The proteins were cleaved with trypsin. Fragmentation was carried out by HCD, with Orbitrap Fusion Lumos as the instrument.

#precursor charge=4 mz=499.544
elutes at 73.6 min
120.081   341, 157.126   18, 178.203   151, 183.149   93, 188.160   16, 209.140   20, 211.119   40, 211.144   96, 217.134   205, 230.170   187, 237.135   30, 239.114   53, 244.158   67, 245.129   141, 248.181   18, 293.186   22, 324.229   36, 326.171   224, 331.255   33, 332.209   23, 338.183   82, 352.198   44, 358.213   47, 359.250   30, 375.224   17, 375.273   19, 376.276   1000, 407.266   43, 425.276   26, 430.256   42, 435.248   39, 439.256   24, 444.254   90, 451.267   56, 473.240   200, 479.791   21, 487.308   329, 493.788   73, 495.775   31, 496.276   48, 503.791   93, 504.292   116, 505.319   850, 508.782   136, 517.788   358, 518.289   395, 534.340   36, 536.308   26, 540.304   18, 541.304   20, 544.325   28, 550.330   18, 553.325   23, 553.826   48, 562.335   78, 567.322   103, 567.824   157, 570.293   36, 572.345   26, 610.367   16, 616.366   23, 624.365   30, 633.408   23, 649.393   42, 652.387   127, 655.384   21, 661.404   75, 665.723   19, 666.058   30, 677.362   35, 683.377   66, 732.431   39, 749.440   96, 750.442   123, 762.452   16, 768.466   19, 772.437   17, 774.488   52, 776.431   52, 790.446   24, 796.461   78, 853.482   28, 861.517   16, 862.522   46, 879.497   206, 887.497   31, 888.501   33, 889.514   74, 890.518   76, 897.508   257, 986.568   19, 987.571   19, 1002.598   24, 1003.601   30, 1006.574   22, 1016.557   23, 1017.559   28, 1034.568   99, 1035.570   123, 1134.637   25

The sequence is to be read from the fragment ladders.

Precursor m/z = 499.544, charge = 4+, neutral mass = 1994.147 Da.

The y-ion series, read from the C-terminus, with a start of 19.018 (water plus a proton):
y1 376.276: +357.258 = K(+229.16)
y2 505.319: +129.043 = E
y3 652.387: +147.068 = F
y4 749.440: +97.053 = P
y5 862.522: +113.082 = L/I
What is left from the last y ion to MH+: 1132.63 = a gap of unknown composition

In the b series, reading runs from the N-terminus and begins at a proton (1.007):
b2 245.129: +244.122 = a gap, perhaps F + P, or L/I + M
b3 358.213: +113.084 = L/I
b4 473.240: +115.027 = D
b5 570.293: +97.053 = P
b6 683.377: +113.084 = L/I
b7 796.461: +113.084 = L/I
b8 897.508: +101.047 = T
b9 1034.568: +137.060 = H

Between the cleavages of b 1034.568 and y 862.522, by the precursor mass: 99.07 = V

Reading, N- to C-terminus: {244.122}LDPLLTHVLPFEK[+229.1629] (unresolved stretches are given as masses). Mass does not tell L from I, so L stands for either.

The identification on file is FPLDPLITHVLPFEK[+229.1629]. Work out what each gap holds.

244.122 Da is FP, whose residues add up to 244.121.
Whole peptide: calculated 1994.144 Da, measured 1994.147.

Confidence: probable, 95%
Assigned peaks:
- imm F, 120.081
- int(PL-CO), 183.149
- int(HV-CO), 209.140
- int(TH-CO), 211.119
- int(PL), 211.144
- a2, 217.134
- intact tag, 230.170
- int(HV), 237.135
- int(TH), 239.114
- y2-H2O++, 244.158
- b2, 245.129
- int(PLI), 324.229
- int(PLD), 326.171
- int(THV), 338.183
- int(ITH), 352.198
- b3, 358.213
- y1-NH3, 359.250
- y4++, 375.224
- y1, 376.276
- int(PLIT), 425.276
- int(LDPL), 439.256
- int(ITHV), 451.267
- b4, 473.240
- y2-H2O, 487.308
- y2, 505.319
- b9-H2O++, 508.782
- b9++, 517.788
- b9++ isotope, 518.289
- int(PLDPL), 536.308
- int(PLITH), 562.335
- b10++, 567.322
- b5, 570.293
- int(PLDPLI), 649.393
- y3, 652.387
- a6, 655.384
- int(PLITHV), 661.404
- prec+++, 665.723
- prec+++ isotope, 666.058
- b6, 683.377
- y4, 749.440
- a7, 768.466
- b7, 796.461
- y5, 862.522
- b8-H2O, 879.497
- b8, 897.508
- a9, 1006.574
- b9-H2O, 1016.557
- b9-H2O isotope, 1017.559
- b9, 1034.568
- b9 isotope, 1035.570